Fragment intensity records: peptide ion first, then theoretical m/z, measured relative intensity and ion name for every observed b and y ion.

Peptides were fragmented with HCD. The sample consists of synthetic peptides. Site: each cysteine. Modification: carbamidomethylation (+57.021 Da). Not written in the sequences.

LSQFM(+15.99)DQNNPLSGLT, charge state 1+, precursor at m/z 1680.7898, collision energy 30
329.182 195 b3
476.250 241 b4
587.340 930 y6
623.286 448 b5
738.313 413 b6
866.371 471 b7
980.414 379 b8
1094.457 999 b9
1191.510 184 b10
1304.594 207 b11

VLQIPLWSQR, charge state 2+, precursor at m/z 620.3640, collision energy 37
175.119 60 y1
213.160 180 b2
303.178 10 y2
341.218 300 b3
390.210 50 y3
393.716 40 y6^2
576.289 80 y4
689.373 40 y5
786.426 999 y6
899.510 140 y7
1027.568 110 y8

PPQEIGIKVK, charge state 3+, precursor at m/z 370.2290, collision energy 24
147.113 110 y1
195.113 20 b2
244.184 30 y4^2
246.181 110 y2
272.694 110 y5^2
323.171 120 b3
329.237 140 y6^2
374.276 230 y3
452.214 999 b4
457.787 30 y8^2
481.787 50 b9^2
487.360 110 y4
506.314 849 y9^2
544.382 729 y5
565.298 70 b5
622.320 180 b6
657.466 70 y6
735.404 80 b7
786.508 110 y7
863.499 20 b8
914.567 50 y8

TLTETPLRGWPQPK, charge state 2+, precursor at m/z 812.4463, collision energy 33
147.113 160 y1
215.139 270 b2
244.166 999 y2
316.187 70 b3
445.229 40 b4
469.277 190 y4
539.811 90 y9^2
590.335 110 y10^2
705.380 220 y12^2
712.378 40 y6
739.394 40 b13^2
761.922 40 y13^2
912.515 50 b8
1078.616 390 y9
1155.616 320 b10
1179.663 150 y10
1380.727 599 b12
1409.754 210 y12

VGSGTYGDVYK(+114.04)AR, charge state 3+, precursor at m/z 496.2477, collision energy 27
157.097 170 b2
175.119 60 y1
244.129 30 b3
244.651 20 y3^2
246.156 220 y2
326.182 180 y4^2
375.716 70 y5^2
402.198 40 b5
433.230 20 y6^2
461.741 30 y7^2
488.294 470 y3
543.272 130 y8^2
565.262 40 b6
593.796 60 y9^2
622.307 70 y10^2
651.357 999 y4
656.812 70 b12^2
665.823 110 y11^2
694.334 270 y12^2
737.310 230 b8
750.426 200 y5
836.378 40 b9
865.453 160 y6
922.474 480 y7
1085.537 190 y8

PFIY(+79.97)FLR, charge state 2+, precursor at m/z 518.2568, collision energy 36
175.119 400 y1
245.128 350 b2
288.203 70 y2
358.213 20 b3
396.196 20 y5^2
435.271 120 y3
469.730 40 y6^2
601.242 20 b4
678.301 609 y4
748.311 10 b5
791.385 999 y5
938.454 989 y6

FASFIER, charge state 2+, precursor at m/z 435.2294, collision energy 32
175.119 320 y1
219.113 250 b2
282.661 10 y4^2
304.162 90 y2
306.145 50 b3
417.246 240 y3
564.314 190 y4
651.346 999 y5
722.383 370 y6

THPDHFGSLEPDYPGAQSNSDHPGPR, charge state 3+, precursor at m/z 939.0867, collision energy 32
175.119 30 y1
239.114 729 b2
272.172 50 y2
282.156 30 y5^2
329.193 60 y3
336.167 20 b3
383.186 10 y7^2
426.246 659 y4
440.191 50 b8^2
451.194 70 b4
483.723 30 y9^2
496.733 30 b9^2
547.752 50 y10^2
561.254 200 b10^2
563.305 669 y5
583.271 60 y11^2
588.253 80 b5
611.782 40 y12^2
660.308 999 y13^2
667.294 170 b12^2
678.332 50 y6
735.321 120 b6
741.840 290 y14^2
748.826 70 b13^2
765.364 90 y7
792.342 40 b7
797.352 10 b14^2
799.353 20 y15^2
825.863 30 b15^2
847.880 280 y16^2
879.407 130 y8
912.401 20 y17^2
925.411 10 b17^2
966.439 340 y9
992.458 80 b9
1040.970 40 y20^2
1094.497 220 y10
1114.504 40 y21^2
1121.501 400 b10
1126.978 20 b21^2
1165.534 90 y11
1183.033 40 y22^2
1195.507 30 b22^2
1222.556 250 y12
1240.547 30 y23^2
1289.073 90 y24^2
1319.609 569 y13
1333.581 200 b12
1482.672 70 y14
1496.644 150 b13
1597.699 10 y15
1694.752 90 y16
1823.794 10 y17

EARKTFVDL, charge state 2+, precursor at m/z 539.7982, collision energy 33
132.102 629 y1
247.129 859 y2
293.669 60 b5^2
357.188 60 b3
367.203 100 b6^2
416.737 200 b7^2
474.251 999 b8^2
475.277 150 y8^2
485.283 220 b4
586.331 270 b5
733.399 839 b6
832.468 829 b7
947.495 500 b8

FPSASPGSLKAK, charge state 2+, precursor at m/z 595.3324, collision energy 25
147.113 40 y1
218.150 80 y2
245.128 170 b2
332.160 70 b3
346.245 30 y3
350.721 20 y7^2
394.237 30 y8^2
403.198 80 b4
473.272 120 y10^2
490.230 140 b5
521.798 999 y11^2
603.382 20 y6
700.435 360 y7
787.467 220 y8
844.420 30 b9
858.504 110 y9
945.536 370 y10
972.515 40 b10
1042.589 30 y11
1043.552 30 b11